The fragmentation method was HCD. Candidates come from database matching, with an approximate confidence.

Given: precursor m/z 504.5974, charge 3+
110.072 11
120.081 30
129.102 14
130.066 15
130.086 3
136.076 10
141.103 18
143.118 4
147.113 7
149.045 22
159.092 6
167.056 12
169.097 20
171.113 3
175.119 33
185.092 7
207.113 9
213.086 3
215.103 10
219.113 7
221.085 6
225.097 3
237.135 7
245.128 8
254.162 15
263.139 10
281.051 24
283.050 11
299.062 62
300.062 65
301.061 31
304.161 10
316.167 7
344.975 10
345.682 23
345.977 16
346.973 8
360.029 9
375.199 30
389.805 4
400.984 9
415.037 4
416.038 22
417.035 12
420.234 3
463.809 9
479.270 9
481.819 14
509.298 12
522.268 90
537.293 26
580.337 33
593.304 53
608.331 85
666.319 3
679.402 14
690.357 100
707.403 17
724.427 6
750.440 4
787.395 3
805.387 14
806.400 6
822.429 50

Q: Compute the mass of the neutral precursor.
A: 1510.770 Da; that is (m/z − 1.00728) times 3.

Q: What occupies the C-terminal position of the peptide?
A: R = arginine.

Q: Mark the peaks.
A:
mz,ion
175.119,y1
304.161,y2
375.199,y3
522.268,y4
593.304,y5
690.357,y6
345.682,y6²⁺
805.387,y7
254.162,b2
537.293,b4
608.331,b5
707.403,b6
822.429,b7
237.135,b2-NH3
509.298,a4
580.337,a5
679.402,a6
141.103,internal-PA-CO
143.118,internal-AV-CO
169.097,internal-PA
171.113,internal-AV
185.092,internal-DP-CO
213.086,internal-DP
215.103,internal-VD
219.113,internal-AF
316.167,internal-PAF
120.081,immonium F
159.092,immonium W

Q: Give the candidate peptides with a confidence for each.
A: RPPWAVDPAFAER, probability 99%

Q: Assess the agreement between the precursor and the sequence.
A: Referenced to the computed m/z of 504.5966, the error is +1.5 ppm.

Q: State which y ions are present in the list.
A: y1, y2, y3, y4, y5, y6 and y7.

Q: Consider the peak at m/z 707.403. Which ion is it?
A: At m/z 707.403: b6, corresponding to the first 6 residues (RPPWAV), charge 1+.

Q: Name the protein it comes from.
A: PDZ and LIM domain protein 7 (PDLIM7, Q9NR12), residues 221 to 233.